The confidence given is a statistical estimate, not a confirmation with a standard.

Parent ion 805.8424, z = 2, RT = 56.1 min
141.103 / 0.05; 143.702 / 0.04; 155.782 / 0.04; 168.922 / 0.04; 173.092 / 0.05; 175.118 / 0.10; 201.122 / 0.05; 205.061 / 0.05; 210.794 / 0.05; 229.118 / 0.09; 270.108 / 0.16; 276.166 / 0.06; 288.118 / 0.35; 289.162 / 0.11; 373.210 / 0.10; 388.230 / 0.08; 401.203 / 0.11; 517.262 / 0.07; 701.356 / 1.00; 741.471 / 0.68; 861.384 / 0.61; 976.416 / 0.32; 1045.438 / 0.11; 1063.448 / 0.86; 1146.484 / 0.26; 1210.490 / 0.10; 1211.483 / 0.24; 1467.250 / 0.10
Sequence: ATDLM(+15.99)SDC(+57.02)PSEVNR 99%
Mods: oxidation on M5 and carbamidomethylation on C8; Elemental formula: C62H103N19O27S2; Monoisotopic mass: 1609.6712 Da; Precursor mass error: -0.6 ppm; Bonds covered: 10 of 13; From protein: Aspartate--tRNA(Asp/Asn) ligase (aspS, Q6MI59); Position in protein: 605-618; Neutral mass: 1609.670 Da; Residues the ladder does not order: A1-T2, P9-E11
Matched peaks: y6 at 701.36, y9 at 1063.45, y7 at 861.38, b3 at 288.12, y8 at 976.42, y10-CH4SO at 1146.48, b3-H2O at 270.11, b4 at 401.20, y9-H2O at 1045.44, y2 at 289.16, a4 at 373.21, y1 at 175.12, y10 at 1210.49, int(DL) at 229.12, y3 at 388.23, int(DL-CO) at 201.12, b2 at 173.09

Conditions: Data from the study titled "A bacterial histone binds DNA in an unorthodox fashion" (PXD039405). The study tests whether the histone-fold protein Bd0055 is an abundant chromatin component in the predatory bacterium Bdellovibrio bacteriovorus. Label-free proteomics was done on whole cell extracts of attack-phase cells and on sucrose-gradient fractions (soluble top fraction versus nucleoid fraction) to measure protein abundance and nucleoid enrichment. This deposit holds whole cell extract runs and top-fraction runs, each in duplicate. The sample: organism: Bdellovibrio bacteriovorus; material: cells; extract: whole cell extract; method: Q Exactive, HCD, 120 min gradient. The sample was digested using trypsin. Fragmentation | HCD.